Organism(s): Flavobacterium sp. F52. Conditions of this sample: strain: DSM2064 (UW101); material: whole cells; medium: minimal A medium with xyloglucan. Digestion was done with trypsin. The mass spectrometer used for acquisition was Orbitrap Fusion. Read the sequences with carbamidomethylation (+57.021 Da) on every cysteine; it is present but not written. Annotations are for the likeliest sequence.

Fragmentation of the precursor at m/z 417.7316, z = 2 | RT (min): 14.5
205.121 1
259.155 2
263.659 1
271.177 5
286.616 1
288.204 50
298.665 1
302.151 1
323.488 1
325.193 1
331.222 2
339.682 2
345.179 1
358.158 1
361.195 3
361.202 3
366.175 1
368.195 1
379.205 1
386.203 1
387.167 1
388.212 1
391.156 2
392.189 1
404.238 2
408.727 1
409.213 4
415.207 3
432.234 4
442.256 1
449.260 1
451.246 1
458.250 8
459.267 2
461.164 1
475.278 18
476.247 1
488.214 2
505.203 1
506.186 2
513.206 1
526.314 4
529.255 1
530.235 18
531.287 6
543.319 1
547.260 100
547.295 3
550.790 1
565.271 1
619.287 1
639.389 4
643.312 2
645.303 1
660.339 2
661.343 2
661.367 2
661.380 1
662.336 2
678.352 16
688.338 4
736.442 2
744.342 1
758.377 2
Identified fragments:
547.260 b5
288.204 y2
530.235 b5-NH3
678.352 y6
531.287 y5
271.177 y2-NH3
432.234 b4
409.213 precursor-NH3²⁺
415.207 b4-NH3
361.195 b3
643.312 b6-NH3
339.682 y6²⁺
660.339 b6
404.238 a4
408.727 precursor-H2O²⁺
386.203 y3-NH3
529.255 b5-H2O
Assignment: RFGADIR - near certain, 99%
Calculated mass: 833.4508 Da
Error: -2.6 ppm
Share of listed intensity explained: 69%
Measured neutral mass: 833.449 Da
Residues whose order the peaks leave open: none